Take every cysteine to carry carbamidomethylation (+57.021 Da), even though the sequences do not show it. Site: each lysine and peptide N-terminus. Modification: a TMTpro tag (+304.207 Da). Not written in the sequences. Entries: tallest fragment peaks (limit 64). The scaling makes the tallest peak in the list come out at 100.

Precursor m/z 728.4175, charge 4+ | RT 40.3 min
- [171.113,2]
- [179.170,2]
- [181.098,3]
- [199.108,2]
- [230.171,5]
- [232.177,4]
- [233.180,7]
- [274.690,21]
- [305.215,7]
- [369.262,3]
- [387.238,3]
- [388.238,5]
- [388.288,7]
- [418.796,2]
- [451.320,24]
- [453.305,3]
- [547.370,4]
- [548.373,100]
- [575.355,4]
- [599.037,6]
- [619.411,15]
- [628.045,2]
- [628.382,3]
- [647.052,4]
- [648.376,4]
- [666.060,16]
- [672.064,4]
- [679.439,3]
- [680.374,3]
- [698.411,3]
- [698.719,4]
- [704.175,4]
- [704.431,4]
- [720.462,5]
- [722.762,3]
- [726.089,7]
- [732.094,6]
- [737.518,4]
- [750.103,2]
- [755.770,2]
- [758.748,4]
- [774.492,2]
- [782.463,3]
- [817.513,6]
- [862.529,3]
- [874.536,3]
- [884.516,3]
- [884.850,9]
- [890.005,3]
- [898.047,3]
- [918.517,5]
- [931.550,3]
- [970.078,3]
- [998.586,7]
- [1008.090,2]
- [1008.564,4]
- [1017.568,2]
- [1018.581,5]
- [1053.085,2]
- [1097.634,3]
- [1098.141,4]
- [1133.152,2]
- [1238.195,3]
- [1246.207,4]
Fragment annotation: 171.113 is int(PT-CO) | 181.098 is int(PT-H2O) | 199.108 is int(PT) | 274.690 is y2++ | 305.215 is whole tag | 369.262 is b1++ | 418.796 is b2++ | 451.320 is y1 | 453.305 is b3-H3PO4++ | 548.373 is y2 | 619.411 is y3 | 698.719 is b11+++ | 720.462 is y4 | 737.518 is b1 | 817.513 is y5 | 862.529 is b7-H3PO4++ | 874.536 is y6 | 898.047 is b8-H3PO4++ | 931.550 is y7 | 970.078 is b10-H3PO4++ | 998.586 is b11-H3PO4++ | 1018.581 is y8 | 1097.634 is b13-H3PO4++ | 1098.141 is b13-H3PO4++ isotope | 1133.152 is b14-H3PO4++
Sequence: KVS[Phospho]KQEEASGGPTAPK
Certainty: secure
Alternatives: none close
Mods: phosphorylation on S3; Molecular formula: C100[13C]28H217N24[15N]8O40P; Calculated monoisotopic mass: 2909.6370 Da; Intensity explained: 60%; Protein's organism: Homo sapiens; Residues the ladder does not order: S3-A8

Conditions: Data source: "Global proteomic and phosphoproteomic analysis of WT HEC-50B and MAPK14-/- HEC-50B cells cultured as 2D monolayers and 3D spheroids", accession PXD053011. Species sampled: Homo sapiens. Sample conditions: strain: HEC-50B; material: cells; time: 12 days culture; extract: phosphopeptides (Fe-NTA enrichment); mixed conditions: wild type and MAPK14 knockout, 2D monolayer and 3D spheroid; fraction: 3. The protease here was trypsin. MS2 spectra: HCD, acquired on Orbitrap Exploris 480.